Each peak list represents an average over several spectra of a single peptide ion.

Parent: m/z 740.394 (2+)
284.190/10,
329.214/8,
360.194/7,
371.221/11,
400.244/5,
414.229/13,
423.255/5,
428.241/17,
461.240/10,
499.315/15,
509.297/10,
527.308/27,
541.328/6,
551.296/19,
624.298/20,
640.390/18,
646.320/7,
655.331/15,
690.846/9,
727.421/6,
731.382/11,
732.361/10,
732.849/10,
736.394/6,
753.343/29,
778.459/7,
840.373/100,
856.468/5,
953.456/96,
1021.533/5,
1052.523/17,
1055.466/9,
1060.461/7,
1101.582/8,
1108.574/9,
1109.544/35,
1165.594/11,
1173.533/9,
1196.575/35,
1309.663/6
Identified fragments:
| m/z | ion |
|---|---|
| 360.194 | y4 |
| 461.240 | y5 +T |
| 624.298 | y6 +Y |
| 753.343 | y7 +E |
| 840.373 | y8 +S |
| 953.456 | y9 +I |
| 1052.523 | y10 +V |
| 1109.544 | y11 +G |
| 1196.575 | y12 +S |
| 1309.663 | y13 +L |
| 655.331 | y13++ |
| 690.846 | y14++ +A |
| 284.190 | b3 +VAL |
| 371.221 | b4 +S |
| 428.241 | b5 +G |
| 527.308 | b6 +V |
| 640.390 | b7 +I |
| 727.421 | b8 +S |
| 856.468 | b9 +E |
| 646.320 | y13-H2O++ |
| 509.297 | b6-H2O |
| 400.244 | a5 |
| 499.315 | a6 |
| 731.382 | parent-H2O++ |
Top candidate: VALSGVISEYTGGAR
How sure: confident, 99%
Alternatives: -
Chemical formula: C64H106N18O22
Explained intensity: 79%
Bonds covered: 11 of 14
Residues whose order the peaks leave open: G12-R15

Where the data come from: This one is from Zea mays. The fragmentation method was CID.